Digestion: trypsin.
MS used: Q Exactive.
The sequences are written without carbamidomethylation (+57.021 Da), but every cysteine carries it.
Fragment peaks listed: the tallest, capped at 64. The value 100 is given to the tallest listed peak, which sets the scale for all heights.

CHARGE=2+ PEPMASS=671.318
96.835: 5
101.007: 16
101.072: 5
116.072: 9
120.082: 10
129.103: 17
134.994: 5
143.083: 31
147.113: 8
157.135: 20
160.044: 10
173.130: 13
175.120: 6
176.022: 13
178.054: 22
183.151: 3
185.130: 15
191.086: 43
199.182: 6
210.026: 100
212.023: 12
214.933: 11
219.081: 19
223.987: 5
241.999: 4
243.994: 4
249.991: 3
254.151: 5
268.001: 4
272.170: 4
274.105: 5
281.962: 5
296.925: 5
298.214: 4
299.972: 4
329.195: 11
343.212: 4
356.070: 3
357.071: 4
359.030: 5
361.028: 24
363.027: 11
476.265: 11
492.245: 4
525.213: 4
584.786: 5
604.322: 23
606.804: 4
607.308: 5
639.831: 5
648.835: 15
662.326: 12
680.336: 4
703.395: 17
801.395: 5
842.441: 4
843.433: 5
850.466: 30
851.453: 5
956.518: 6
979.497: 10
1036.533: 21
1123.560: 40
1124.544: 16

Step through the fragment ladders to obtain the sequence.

For the precursor at m/z 671.318 in charge state 2+, the neutral mass is 1340.621 Da.

Reading from the C-terminal end, the y series starts at water plus a proton (19.018):
y1 175.120: +156.102 = R
y2 272.170: +97.050 = P
y3 329.195: +57.025 = G
y4 476.265: +147.070 = F
y5 604.322: +128.057 = Q
y6 703.395: +99.073 = V
y7 850.466: +147.071 = F
y8 979.497: +129.031 = E
y9 1036.533: +57.036 = G
y10 1123.560: +87.027 = S
What remains between the final y ion and the whole peptide (MH+)? 218.07 = possibly A + M(+15.99), or M + S

Reading, N- to C-terminus: {218.07}SGEFVQFGPR (unresolved stretches are given as masses).

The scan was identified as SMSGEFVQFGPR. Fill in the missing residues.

218.07 Da is SM, whose residues add up to 218.073.
The peptide's calculated mass is 1340.618 Da.

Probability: 99%
Peak assignments: 175.120 y1, 272.170 y2, 329.195 y3, 476.265 y4, 604.322 y5, 703.395 y6, 850.466 y7, 979.497 y8, 1036.533 y9, 1123.560 y10, 219.081 b2, 191.086 a2, 662.326 prec-H2O(2+), 274.105 int(SGE), 101.072 Imm-Q, 120.082 Imm-F